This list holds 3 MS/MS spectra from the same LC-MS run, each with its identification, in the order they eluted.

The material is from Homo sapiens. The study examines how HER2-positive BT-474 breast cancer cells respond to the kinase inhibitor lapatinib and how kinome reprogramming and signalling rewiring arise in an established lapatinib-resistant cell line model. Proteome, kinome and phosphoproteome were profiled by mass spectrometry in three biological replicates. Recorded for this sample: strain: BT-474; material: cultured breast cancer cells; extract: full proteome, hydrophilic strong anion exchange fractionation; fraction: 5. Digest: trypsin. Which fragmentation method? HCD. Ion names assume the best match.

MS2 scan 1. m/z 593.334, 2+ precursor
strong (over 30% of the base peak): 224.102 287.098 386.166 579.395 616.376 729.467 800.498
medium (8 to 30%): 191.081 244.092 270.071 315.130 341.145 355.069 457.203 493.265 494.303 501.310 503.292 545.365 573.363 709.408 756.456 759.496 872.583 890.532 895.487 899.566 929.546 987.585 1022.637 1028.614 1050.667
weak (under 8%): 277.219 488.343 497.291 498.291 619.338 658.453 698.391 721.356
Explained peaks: 800.498 (y_7+); 287.098 (b_2+); 616.376 (y_5+); 729.467 (y_6+); 386.166 (b_3+); 457.203 (b_4+); 503.292 (y_4+); 899.566 (y_8+); 270.071 (b_2-NH3+); 1028.614 (y_9+)
Candidates:
1. [Carbamyl]-NEVAILQSLR	99%

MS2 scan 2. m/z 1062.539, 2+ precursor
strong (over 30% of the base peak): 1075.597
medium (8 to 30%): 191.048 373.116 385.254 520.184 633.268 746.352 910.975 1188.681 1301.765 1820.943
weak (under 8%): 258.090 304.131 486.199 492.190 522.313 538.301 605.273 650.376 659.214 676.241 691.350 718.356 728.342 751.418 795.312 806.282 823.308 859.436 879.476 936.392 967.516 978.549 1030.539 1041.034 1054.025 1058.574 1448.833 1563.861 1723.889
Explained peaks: 1075.597 (y_9+); 633.268 (internal-PC[Carbamidomethyl]DFL); 746.352 (internal-PC[Carbamidomethyl]DFLI); 910.975 (y_15++); 191.048 (b_1+); 373.116 (internal-PC[Carbamidomethyl]D); 1188.681 (y_10+); 520.184 (internal-PC[Carbamidomethyl]DF); 1820.943 (y_15+); 385.254 (y_3+); 1301.765 (y_11+); 823.308 (b_6+); 304.131 (b_2+); 1448.833 (y_12+); 258.090 (internal-PC[Carbamidomethyl]); 879.476 (y_7+); 967.516 (y_16++); 751.418 (y_6+); 522.313 (y_4+); 936.392 (b_7+); 1563.861 (y_13+); 1058.574 (y_9-NH3+); 676.241 (b_5+); 1723.889 (y_14+); 691.350 (internal-PVQTQH); 1054.025 (precursor-NH3++); 486.199 (internal-IPC[Carbamidomethyl]D); 538.301 (y_9++); 1030.539 (precursor-CH4SO++); 650.376 (y_5+); 795.312 (a_6+); 978.549 (y_8+)
Candidates:
1. [Carbamyl]-M[Oxidation]IPC[Carbamidomethyl]DFLIPVQTQHPIR	99%

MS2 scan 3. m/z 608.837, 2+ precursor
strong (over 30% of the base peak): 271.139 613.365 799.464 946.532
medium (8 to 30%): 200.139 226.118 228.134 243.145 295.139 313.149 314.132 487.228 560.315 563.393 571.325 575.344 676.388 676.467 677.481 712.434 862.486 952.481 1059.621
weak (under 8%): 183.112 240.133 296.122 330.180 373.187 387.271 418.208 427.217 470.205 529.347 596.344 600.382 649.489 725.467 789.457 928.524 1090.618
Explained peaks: 613.365 (y_5+); 799.464 (y_7+); 946.532 (y_8+); 271.139 (b_2+); 712.434 (y_6+); 243.145 (a_2+); 487.228 (b_4-H2O+); 1059.621 (y_9+); 418.208 (b_3+); 387.271 (y_3+); 596.344 (y_5-NH3+); 928.524 (y_8-H2O+)
Candidates:
1. [Carbamyl]-NIFSVPEIVR	99%